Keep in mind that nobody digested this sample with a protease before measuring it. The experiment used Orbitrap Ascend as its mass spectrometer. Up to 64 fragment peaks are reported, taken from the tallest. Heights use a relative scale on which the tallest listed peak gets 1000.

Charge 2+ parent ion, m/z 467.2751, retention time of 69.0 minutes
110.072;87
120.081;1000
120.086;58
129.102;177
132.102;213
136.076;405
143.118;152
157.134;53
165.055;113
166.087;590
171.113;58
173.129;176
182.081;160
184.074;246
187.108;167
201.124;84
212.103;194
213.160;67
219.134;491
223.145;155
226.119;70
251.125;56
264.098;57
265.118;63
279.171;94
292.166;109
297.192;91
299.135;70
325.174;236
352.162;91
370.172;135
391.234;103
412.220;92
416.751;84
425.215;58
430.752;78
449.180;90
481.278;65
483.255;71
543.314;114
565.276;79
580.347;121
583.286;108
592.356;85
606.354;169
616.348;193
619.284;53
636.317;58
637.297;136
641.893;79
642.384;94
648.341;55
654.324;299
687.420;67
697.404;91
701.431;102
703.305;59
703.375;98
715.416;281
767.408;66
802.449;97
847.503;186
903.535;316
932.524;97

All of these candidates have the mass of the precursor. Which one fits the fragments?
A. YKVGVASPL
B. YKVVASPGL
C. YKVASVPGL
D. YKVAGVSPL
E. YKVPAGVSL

E

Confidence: near certain, 99%
Peak labels:
219.134	y2
136.076	immonium Y
715.416	b7
132.102	y1
616.348	b6
543.314	y6
292.166	b2
391.234	b3
802.449	b8
642.384	y7
412.220	int PAGVS
697.404	b7-H2O
201.124	y2-H2O
226.119	int PAG
687.420	a7